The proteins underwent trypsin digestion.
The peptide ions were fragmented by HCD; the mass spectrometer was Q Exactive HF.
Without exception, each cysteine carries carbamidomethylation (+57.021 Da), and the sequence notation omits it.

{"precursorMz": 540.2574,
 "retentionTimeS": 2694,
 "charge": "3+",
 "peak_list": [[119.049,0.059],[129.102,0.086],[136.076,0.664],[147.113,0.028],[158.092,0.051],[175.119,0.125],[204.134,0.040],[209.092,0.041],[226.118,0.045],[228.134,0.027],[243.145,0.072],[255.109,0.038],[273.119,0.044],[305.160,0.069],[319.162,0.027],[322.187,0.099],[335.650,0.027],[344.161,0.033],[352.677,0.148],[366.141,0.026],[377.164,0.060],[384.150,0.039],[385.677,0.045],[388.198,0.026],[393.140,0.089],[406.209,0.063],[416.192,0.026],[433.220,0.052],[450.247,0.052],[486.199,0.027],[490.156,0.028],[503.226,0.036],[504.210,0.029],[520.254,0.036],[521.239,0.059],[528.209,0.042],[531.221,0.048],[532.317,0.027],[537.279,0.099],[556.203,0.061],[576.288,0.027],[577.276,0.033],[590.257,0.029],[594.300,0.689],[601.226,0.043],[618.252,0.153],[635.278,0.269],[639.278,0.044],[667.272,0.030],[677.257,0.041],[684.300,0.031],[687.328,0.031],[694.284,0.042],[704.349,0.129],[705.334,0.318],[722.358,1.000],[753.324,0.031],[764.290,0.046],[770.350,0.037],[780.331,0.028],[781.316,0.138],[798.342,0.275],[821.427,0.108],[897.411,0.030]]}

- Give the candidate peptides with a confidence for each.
  NKYDNYVQGSQFR (confidence 0.99)

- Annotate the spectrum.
  - imm Y, 136.076
- y1-NH3, 158.092
- y1, 175.119
- b2-NH3, 226.118
- int VQ, 228.134
- b2, 243.145
- int QGS-H2O, 255.109
- int QGS, 273.119
- y2-NH3, 305.160
- y2, 322.187
- y6-H2O++, 352.677
- b3-H2O, 388.198
- int YDN, 393.140
- b3, 406.209
- y3-NH3, 433.220
- y3, 450.247
- b4-H2O, 503.226
- b4-NH3, 504.210
- y4-NH3, 520.254
- b4, 521.239
- y4, 537.279
- int YDNY, 556.203
- y5-H2O, 576.288
- y5-NH3, 577.276
- y5, 594.300
- b5-NH3, 618.252
- b5, 635.278
- y6-H2O, 704.349
- y6-NH3, 705.334
- y6, 722.358
- a6, 770.350
- b6-H2O, 780.331
- b6-NH3, 781.316
- b6, 798.342
- y7, 821.427
- b7, 897.411

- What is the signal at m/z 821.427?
  m/z 821.427, ion y7, the last 7 residues (VQGSQFR), charge 1+.

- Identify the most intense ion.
  That peak, m/z 722.358, is y6: the last 6 residues (QGSQFR), charge 1+.

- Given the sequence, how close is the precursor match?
  The m/z should be 540.2585 in theory, so the error is -2.0 ppm.

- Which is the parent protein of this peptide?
  TonB-dependent receptor (PBR_1563, D8DTX7), residues 284 to 296.